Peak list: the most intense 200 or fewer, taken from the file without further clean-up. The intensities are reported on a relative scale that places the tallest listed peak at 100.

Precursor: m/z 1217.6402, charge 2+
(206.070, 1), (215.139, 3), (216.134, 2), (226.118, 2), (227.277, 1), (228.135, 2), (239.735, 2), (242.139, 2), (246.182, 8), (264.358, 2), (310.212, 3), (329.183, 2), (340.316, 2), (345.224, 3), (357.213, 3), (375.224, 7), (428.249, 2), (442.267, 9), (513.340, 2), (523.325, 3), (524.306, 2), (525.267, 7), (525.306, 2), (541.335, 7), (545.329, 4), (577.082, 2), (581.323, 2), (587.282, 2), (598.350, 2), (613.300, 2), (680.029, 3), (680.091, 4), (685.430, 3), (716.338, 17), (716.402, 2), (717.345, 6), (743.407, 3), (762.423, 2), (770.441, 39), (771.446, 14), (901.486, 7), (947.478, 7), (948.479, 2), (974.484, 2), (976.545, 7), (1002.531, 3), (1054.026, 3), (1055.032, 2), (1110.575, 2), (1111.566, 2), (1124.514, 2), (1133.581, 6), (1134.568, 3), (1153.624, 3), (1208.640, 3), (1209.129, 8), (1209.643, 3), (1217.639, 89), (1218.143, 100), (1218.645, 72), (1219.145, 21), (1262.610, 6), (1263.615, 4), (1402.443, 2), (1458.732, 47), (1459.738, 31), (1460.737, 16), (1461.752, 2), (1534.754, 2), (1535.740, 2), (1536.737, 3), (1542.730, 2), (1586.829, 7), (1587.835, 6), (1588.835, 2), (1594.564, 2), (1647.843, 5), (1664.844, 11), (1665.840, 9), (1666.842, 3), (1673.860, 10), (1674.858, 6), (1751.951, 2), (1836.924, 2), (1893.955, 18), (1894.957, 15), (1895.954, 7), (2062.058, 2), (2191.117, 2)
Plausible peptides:
* LTLNVGYSKPVEMTMPQGIEVK - firm
Calculated mass: 2433.2648 Da; Precursor error: +0.4 ppm; Explained intensity: 86%; Taxon: Synechocystis sp.; Measured neutral mass: 2433.266 Da; Order taken from the database: L1-T2, P10-V11, E12-M13, P16-Q17, G18-I19, V21-K22
Identified fragments:
215.139  b2
216.134  SK internal
226.118  PQ internal
228.135  LN internal
246.182  y2
310.212  b3-H2O
329.183  TLN internal
357.213  y3-H2O
375.224  y3
428.249  TLNV internal
442.267  b4
513.340  a5
523.325  b5-H2O
524.306  b5-NH3
525.267  PQGIE internal
541.335  b5
545.329  y5
743.407  b7-H2O
770.441  y7
771.446  y7 isotope
901.486  y8
947.478  y17^2+
976.545  b9
1002.531  y9
1054.026  y19^2+
1110.575  y20^2+
1208.640  parent-H2O^2+
1209.129  parent-NH3^2+
1217.639  parent^2+
1218.143  parent^2+ isotope
1218.645  parent^2+ 2nd isotope
1219.145  parent^2+ 3rd isotope
1262.610  y11
1263.615  y11 isotope
1458.732  y13
1459.738  y13 isotope
1460.737  y13 2nd isotope
1461.752  y13 3rd isotope
1586.829  y14
1587.835  y14 isotope
1588.835  y14 2nd isotope
1664.844  b15
1665.840  b15 isotope
1666.842  b15 2nd isotope
1673.860  y15
1674.858  y15 isotope
1836.924  y16
1893.955  y17
1894.957  y17 isotope
1895.954  y17 2nd isotope

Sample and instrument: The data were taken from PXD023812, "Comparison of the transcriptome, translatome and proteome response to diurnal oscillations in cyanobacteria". This one is from Synechocystis sp. PCC 6803 substr. GT-I. The protein sample was treated with trypsin for digestion. Fragmentation: HCD; instrument: Q Exactive HF.